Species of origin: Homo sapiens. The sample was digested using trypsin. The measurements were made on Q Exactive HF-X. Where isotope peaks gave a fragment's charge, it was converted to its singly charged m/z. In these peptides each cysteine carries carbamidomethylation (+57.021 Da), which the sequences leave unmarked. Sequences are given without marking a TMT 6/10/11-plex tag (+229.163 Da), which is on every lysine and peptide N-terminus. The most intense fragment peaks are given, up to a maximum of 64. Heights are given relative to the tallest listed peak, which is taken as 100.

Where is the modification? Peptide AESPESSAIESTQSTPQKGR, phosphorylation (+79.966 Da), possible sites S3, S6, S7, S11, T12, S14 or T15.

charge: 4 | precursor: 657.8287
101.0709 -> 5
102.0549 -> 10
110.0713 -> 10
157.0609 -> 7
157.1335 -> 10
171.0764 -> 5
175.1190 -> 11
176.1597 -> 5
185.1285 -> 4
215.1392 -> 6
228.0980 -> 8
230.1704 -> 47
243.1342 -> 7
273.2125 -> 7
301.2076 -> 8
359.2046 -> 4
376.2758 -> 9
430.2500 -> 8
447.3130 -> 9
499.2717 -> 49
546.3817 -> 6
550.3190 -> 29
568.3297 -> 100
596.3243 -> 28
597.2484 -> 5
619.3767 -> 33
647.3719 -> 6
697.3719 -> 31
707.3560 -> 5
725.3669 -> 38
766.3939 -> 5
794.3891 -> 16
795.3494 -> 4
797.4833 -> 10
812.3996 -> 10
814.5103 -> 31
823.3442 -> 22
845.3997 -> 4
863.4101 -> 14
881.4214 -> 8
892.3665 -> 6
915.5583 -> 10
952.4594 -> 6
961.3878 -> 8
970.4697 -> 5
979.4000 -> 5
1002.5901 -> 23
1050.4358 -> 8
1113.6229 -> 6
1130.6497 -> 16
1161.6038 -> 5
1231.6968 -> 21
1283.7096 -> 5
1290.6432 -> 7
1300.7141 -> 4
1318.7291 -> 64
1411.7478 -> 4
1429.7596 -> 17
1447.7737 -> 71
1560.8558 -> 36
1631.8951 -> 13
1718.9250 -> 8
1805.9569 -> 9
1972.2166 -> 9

Position of the modification: S3. Written out: AES(+79.97)PESSAIESTQSTPQKGR. The assignment to S3 agrees with b3 at 597.2484, b5 at 823.3442 and y15 at 1805.9569, while the assignment to S6 does not. The ions b5 at 823.3442, y14 at 1718.9250 and y15 at 1805.9569 fit S3 and not S7. Looking at y10 at 1318.7291, y11 at 1447.7737 and y12 at 1560.8558, the match is with S3, not with S11.

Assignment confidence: very high, 99%
Assigned peaks:
101.0709 Q immonium
102.0549 E immonium
157.1335 int(AI-CO)
175.1190 y1
185.1285 int(AI)
215.1392 int(IE-CO)
230.1704 tag ion
243.1342 int(IE)
273.2125 a1
301.2076 b1
430.2500 b2
499.2717 b3-H3PO4
596.3243 b4-H3PO4
597.2484 b3
725.3669 b5-H3PO4
795.3494 a5
797.4833 y5-NH3
812.3996 b6-H3PO4
814.5103 y5
823.3442 b5
892.3665 b6-H2O
915.5583 y6
970.4697 b8-H3PO4
979.4000 b7-H2O
1002.5901 y7
1050.4358 b8-H2O
1113.6229 y8-NH3
1130.6497 y8
1231.6968 y9
1300.7141 y10-H2O
1318.7291 y10
1429.7596 y11-H2O
1447.7737 y11
1560.8558 y12
1631.8951 y13
1718.9250 y14
1805.9569 y15